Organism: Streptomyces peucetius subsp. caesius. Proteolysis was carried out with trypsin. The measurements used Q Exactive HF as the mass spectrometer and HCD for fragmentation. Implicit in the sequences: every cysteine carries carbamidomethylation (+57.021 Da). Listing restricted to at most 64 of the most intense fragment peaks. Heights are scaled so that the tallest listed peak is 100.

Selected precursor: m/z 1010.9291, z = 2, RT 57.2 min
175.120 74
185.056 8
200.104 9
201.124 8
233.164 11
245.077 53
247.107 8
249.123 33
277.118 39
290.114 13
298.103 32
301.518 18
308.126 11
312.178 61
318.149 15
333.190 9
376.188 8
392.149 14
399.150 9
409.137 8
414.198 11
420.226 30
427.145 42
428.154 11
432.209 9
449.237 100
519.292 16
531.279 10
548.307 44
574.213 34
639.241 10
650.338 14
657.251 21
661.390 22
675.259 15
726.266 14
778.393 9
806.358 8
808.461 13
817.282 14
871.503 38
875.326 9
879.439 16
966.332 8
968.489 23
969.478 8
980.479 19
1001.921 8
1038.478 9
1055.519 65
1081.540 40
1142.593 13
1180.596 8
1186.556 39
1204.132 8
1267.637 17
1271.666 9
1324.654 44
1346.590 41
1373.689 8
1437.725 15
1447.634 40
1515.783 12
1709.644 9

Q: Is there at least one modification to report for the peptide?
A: Yes. To be listed: cyclisation to pyroglutamate on the N-terminus.

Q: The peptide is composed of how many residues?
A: 16 residues long.

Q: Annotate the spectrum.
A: 175.120 [y1 +R]; 312.178 [y2 +H]; 449.237 [y3 +H]; 548.307 [y4 +V]; 661.390 [y5 +L]; 808.461 [y6 +F]; 968.489 [y7 +C]; 1055.519 [y8 +S]; 1186.556 [y9 +M]; 1346.590 [y10 +C]; 1447.634 [y11 +T]; 298.103 [b3 +[-17.0265]-QAD]; 427.145 [b4 +E]; 574.213 [b5 +F]; 675.259 [b6 +T]; 966.332 [b8 +CM]; 432.209 [y3-NH3]; 531.279 [y4-NH3]; 409.137 [b4-H2O]; 657.251 [b6-H2O]; 817.282 [b7-H2O]; 399.150 [a4]; 1001.921 [prec-H2O++]; 245.077 [internal DE]; 249.123 [internal FT]

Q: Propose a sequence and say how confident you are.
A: [-17.0265]-QADEFTCMSCFLVHHR, probability 99%
Likely co-fragmented peptide: FEYGSLGSVTTTGAMVSWK (2+), giving 277.118 [b2]; 333.190 [y2]; 420.226 [y3]; 519.292 [y4]; 778.393 [y7]; 879.439 [y8]; 1081.540 [y10]; 1180.596 [y11]; 1267.637 [y12]; 1324.654 [y13]